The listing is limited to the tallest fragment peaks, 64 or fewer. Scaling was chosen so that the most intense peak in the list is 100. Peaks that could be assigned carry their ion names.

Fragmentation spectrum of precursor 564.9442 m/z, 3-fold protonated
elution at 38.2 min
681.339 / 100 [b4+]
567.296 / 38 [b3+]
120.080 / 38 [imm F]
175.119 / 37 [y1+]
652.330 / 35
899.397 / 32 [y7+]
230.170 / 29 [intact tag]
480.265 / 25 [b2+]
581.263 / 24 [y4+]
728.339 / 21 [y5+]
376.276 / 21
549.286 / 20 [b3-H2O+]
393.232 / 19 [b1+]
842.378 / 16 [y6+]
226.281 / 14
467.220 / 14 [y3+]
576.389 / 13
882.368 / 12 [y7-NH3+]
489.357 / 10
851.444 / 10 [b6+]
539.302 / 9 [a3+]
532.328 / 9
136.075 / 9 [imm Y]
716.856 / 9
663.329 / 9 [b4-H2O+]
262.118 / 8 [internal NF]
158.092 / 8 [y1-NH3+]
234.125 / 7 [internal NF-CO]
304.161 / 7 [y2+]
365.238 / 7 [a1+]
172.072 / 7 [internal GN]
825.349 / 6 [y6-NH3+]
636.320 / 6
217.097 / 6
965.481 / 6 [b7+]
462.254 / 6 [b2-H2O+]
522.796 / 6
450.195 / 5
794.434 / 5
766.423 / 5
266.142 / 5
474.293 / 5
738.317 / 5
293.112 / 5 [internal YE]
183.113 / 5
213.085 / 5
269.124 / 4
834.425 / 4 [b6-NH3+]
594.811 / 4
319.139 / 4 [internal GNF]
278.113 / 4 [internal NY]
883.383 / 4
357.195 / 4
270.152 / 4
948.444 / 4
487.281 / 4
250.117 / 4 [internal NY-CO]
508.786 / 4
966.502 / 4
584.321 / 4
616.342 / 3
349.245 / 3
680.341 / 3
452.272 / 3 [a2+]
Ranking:
#1 [TMT6plex]-YSSNLGNFNYER [99%]
Mods: a TMT 6/10/11-plex tag on the N-terminus
Theoretical neutral mass: 1691.8106 Da
Bond coverage: 11 of 11
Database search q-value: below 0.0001
Order taken from the database: none

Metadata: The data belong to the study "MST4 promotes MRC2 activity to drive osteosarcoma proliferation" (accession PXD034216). Sample source (organism): Homo sapiens. Sample details: strain: SaOS-2; material: osteosarcoma cells; tmt mix: MST4 overexpression and empty vector control, three replicates each. Peptides were generated by digestion with trypsin. Acquired on Orbitrap Fusion with HCD.